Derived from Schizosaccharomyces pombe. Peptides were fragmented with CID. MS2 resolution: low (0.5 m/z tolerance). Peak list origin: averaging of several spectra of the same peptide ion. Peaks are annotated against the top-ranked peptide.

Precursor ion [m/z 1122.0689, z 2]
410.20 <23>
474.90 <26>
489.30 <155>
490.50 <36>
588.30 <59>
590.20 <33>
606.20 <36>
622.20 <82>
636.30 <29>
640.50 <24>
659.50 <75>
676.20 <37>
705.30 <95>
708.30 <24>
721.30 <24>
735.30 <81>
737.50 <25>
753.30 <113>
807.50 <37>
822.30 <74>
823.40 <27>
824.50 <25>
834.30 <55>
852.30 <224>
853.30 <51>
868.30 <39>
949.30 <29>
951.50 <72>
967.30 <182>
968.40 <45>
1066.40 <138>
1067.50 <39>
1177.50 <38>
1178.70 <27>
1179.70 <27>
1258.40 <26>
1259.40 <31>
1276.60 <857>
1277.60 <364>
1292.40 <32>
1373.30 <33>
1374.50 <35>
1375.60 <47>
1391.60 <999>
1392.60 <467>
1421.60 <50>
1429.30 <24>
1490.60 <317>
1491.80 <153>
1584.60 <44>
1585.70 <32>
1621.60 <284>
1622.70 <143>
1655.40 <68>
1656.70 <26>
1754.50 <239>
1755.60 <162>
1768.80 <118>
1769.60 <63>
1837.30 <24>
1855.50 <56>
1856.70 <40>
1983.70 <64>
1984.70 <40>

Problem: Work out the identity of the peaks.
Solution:
489.30 → y4
588.30 → y5 +V
822.30 → y7 +YA
951.50 → y8 +E
1066.40 → y9 +D
590.20 → y10^2 +I
1276.60 → y11 +P
1391.60 → y12 +D
1490.60 → y13 +V
1621.60 → y14 +M
1768.80 → y15 +F
622.20 → b5
753.30 → b6 +M
852.30 → b7 +V
967.30 → b8 +D
1177.50 → b10 +PI
1292.40 → b11 +D
1421.60 → b12 +E
1584.60 → b13 +Y
1983.70 → b17
1374.50 → y12-NH3
735.30 → b6-H2O
834.30 → b7-H2O
949.30 → b8-H2O
823.40 → y7 M+1
853.30 → b7 M+1
968.40 → b8 M+1
1067.50 → y9 M+1
1178.70 → b10 M+1
1277.60 → y11 M+1
1392.60 → y12 M+1
1585.70 → b13 M+1
1622.70 → y14 M+1
1984.70 → b17 M+1

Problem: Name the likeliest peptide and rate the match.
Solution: FDVLFMVDPIDEYAVTQLK (99%)

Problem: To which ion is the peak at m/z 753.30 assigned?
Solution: The ion observed at m/z 753.30 is b6. It represents the first 6 residues (FDVLFM), charge 1+.

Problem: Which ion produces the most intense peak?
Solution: m/z 1391.60, ion y12, the last 12 residues (DPIDEYAVTQLK), charge 1+.

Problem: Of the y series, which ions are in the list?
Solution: y4, y5, y7, y8, y9, y10, y11, y12, y13, y14 and y15.